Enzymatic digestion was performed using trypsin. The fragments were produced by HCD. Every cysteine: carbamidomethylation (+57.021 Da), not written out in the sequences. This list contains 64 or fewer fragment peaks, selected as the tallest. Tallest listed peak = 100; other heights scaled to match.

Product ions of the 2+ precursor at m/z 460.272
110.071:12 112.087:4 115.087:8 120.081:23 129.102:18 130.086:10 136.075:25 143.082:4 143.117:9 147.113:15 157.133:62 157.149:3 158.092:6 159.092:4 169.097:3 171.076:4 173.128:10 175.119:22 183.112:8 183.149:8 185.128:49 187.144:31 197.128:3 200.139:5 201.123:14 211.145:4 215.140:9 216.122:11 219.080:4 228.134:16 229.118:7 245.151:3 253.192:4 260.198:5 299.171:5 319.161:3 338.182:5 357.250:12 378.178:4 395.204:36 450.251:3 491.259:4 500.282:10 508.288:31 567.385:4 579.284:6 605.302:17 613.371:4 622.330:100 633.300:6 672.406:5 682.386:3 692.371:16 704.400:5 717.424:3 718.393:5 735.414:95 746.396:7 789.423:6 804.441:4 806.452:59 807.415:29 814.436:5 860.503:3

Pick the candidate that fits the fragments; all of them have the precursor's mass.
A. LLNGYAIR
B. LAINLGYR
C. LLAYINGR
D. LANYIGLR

Pick B, LAINLGYR.

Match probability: 99%
Explained peaks:
175.119,y1
338.182,y2
395.204,y3
508.288,y4
622.330,y5
735.414,y6
806.452,y7
185.128,b2
158.092,y1-NH3
378.178,y3-NH3
491.259,y4-NH3
605.302,y5-NH3
718.393,y6-NH3
789.423,y7-NH3
157.133,a2
200.139,internal IN-CO
228.134,internal IN
299.171,internal AIN
112.087,Imm-R-NH3
136.075,Imm-Y